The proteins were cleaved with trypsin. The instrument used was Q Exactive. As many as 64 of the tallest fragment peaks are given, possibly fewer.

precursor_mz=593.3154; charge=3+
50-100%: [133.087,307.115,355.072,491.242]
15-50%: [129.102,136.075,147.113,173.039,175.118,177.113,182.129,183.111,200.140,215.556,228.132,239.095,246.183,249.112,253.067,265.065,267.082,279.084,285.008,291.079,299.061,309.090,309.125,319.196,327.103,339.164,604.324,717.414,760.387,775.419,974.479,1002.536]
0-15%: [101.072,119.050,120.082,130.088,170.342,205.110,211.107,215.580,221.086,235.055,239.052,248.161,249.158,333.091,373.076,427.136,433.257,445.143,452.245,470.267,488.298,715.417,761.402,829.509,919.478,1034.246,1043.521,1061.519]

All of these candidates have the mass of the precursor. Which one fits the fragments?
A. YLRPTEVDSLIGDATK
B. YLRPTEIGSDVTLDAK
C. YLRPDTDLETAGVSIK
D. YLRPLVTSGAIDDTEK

Option A, YLRPTEVDSLIGDATK. The counts of b and y ions that match are 11 for A, 4 for B, 3 for C and 2 for D.

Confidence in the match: very strong
Peak identities: 491.242 [y(5)], 760.387 [b(6)], 147.113 [y(1)], 604.324 [y(6)], 129.102 [y(1)-H2O], 136.075 [imm(Y)], 319.196 [y(3)], 974.479 [b(8)], 717.414 [y(7)], 130.088 [y(1)-NH3], 1043.521 [b(9)-H2O], 1061.519 [b(9)], 249.158 [a(2)], 248.161 [y(2)], 919.478 [y(9)], 433.257 [b(3)]